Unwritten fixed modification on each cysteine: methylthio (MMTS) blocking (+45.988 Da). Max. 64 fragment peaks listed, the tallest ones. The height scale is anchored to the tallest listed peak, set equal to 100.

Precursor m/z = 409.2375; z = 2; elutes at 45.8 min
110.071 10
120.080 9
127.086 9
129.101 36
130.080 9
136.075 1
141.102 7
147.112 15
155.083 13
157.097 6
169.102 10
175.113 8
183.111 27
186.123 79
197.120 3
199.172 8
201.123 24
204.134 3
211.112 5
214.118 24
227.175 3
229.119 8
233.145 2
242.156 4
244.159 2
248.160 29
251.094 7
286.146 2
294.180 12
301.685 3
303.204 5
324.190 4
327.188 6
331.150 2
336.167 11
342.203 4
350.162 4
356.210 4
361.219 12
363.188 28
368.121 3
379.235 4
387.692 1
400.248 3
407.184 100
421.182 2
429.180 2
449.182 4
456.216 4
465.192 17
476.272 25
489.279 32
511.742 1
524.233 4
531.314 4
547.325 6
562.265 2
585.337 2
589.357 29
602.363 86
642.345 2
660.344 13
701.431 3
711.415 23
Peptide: EVLIDTK
ID confidence: 0.95
Competing matches: none found
Molecular formula: C36H64N8O13
Precursor mass error: +1.4 ppm
Intensity explained: 24%
Backbone bonds with an ion: 5 of 6
Protein: Transthyretin-like family protein (HPBE_LOCUS26383, A0A183GUL4)
Position in protein: 75-81
Protein's organism: Heligmosomoides polygyrus
Labelled peaks: 129.101 = y1-H2O, 248.160 = y2, 589.357 = y5, 363.188 = y3, 476.272 = y4, 201.123 = a2, 147.112 = y1, 229.119 = b2, 324.190 = b3-H2O, 342.203 = b3

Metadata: Taxonomy: Heligmosomoides polygyrus bakeri. L4 larvae collected 6 days post infection, cultured in vitro by sex; excretory-secretory proteins trypsin digested; LC-MS/MS on LTQ Orbitrap Elite (HCD); Mascot search against NCBInr Nematoda. Sample details: material: excretory-secretory products; time: L4 stage (6 days post infection). Enzyme: trypsin. Data acquired on LTQ Orbitrap Elite.